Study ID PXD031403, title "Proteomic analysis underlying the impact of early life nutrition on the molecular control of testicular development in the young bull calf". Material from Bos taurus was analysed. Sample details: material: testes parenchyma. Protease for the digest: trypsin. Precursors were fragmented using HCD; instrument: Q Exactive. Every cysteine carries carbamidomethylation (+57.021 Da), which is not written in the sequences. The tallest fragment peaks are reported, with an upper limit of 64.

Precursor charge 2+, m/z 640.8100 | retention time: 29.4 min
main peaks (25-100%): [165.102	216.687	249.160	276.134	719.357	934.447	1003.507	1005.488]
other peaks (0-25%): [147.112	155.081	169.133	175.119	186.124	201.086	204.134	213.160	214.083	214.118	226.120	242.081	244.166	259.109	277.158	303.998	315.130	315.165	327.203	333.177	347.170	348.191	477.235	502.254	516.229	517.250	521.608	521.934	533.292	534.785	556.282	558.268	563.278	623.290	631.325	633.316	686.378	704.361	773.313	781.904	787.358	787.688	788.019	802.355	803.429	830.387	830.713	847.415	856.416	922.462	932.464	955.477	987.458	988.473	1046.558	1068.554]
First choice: FQASQGESLEGK [very strong]
Molecular formula: C54H85N15O21; Calculated mass: 1279.6044 Da; Precursor error: +0.8 ppm; Matched intensity: 41%; Backbone bonds with an ion: 8 of 11; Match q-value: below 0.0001; Measured neutral mass: 1279.605 Da
Fragment annotation: y1+ at 147.11; y2-H2O+ at 186.12; y2+ at 204.13; b2-NH3+ at 259.11; b2+ at 276.13; internal-QGE at 315.13; y3-H2O+ at 315.17; y3+ at 333.18; b3+ at 347.17; y5+ at 533.29; y11-H2O++ at 558.27; y7+ at 719.36; y8-NH3+ at 830.39; y8+ at 847.42; y9+ at 934.45; y10+ at 1005.49
Likely interfering peptide: YLAEVAAGDDKK, charge 2, m/z 640.33; its peaks: b3+ at 348.19; b4+ at 477.24; y6+ at 633.32; y7+ at 704.36; y8+ at 803.43; y9+ at 932.46; y10+ at 1003.51